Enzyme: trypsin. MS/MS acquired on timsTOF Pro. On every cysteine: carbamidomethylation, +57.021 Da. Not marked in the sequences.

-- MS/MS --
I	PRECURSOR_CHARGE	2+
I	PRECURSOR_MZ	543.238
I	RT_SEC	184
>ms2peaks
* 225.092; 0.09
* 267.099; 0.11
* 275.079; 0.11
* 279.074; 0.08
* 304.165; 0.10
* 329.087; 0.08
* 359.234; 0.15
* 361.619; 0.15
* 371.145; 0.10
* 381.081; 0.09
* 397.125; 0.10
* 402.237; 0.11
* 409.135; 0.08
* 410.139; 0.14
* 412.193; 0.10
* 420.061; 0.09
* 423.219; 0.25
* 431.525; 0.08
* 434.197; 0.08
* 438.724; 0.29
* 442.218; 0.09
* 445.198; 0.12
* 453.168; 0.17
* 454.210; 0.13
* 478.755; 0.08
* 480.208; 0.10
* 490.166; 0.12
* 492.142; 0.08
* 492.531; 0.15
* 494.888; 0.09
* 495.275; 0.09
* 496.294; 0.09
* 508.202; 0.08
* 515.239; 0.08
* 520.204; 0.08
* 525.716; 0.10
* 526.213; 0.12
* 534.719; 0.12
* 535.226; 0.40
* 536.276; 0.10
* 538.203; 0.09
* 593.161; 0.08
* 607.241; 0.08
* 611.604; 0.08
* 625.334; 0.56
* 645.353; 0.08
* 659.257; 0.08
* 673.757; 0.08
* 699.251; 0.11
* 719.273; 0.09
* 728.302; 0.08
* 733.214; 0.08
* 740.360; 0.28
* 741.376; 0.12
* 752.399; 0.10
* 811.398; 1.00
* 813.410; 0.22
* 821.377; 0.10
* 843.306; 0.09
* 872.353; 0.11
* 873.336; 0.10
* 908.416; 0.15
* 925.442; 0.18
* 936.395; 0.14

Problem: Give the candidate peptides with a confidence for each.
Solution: CNADEHAIR
Reliability: high, 99%

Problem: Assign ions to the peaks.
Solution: 275.079 [b2]; 304.165 [y5-H2O(2+)]; 329.087 [b3-NH3]; 359.234 [y3]; 453.168 [internal ADEH]; 496.294 [y4]; 534.719 [precursor-NH3(2+)]; 625.334 [y5]; 740.360 [y6]; 811.398 [y7]; 908.416 [y8-NH3]; 925.442 [y8]